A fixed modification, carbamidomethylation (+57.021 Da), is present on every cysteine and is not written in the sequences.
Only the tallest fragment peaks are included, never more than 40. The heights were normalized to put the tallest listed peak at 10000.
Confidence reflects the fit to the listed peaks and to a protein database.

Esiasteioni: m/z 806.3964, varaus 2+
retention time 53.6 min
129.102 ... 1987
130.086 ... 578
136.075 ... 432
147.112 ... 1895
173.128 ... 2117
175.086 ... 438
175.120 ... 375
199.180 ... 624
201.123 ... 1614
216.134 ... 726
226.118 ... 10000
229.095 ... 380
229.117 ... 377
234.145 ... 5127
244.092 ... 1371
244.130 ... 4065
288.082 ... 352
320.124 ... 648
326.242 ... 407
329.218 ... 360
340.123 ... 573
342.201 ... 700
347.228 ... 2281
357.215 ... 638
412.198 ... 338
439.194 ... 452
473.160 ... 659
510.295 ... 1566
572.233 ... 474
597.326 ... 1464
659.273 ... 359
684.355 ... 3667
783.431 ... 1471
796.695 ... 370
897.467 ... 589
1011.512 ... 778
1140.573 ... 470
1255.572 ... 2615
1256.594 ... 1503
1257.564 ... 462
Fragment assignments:
  147.112 y(1)
  234.145 y(2)
  347.228 y(3)
  510.295 y(4)
  597.326 y(5)
  684.355 y(6)
  783.431 y(7)
  897.467 y(8)
  1011.512 y(9)
  1140.573 y(10)
  1255.572 y(11)
  244.130 b(2)
  357.215 b(3)
  129.102 y(1)-H2O
  130.086 y(1)-NH3
  226.118 b(2)-H2O
  216.134 a(2)
  329.218 a(3)
  173.128 LS-CO internal
  201.123 LS internal
  229.095 NN internal
  229.117 LD internal
  244.092 EN internal
  342.201 LLD internal
  473.160 DENN internal
  136.075 Y immonium
Putative peptide: (+43.01)-SLLDENNVSSYLSK
Posterior probability: 0.99
Close rivals: none
PTMs: carbamylation on the N-terminus
Chemical formula: C68H110N18O27
Theoretical neutral mass: 1610.7788 Da
Precursor mass error: -0.3 ppm
Matched intensity: 87%
Protein: DNA-dependent protein kinase catalytic subunit (PRKDC, P78527)
Protein's organism: Homo sapiens
Measured neutral mass: 1610.778 Da
Order not fixed by the main ion series: S1-L2

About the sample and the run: In terms of species, the sample is from Homo sapiens. Conditions of this sample: material: lung tissue; clinical group: lung squamous cell carcinoma tumor; method: label-free LC-MS/MS, Q Exactive, basic reversed-phase fractionation; fraction: bRPLC fraction 07. Note that fragmentation was by HCD.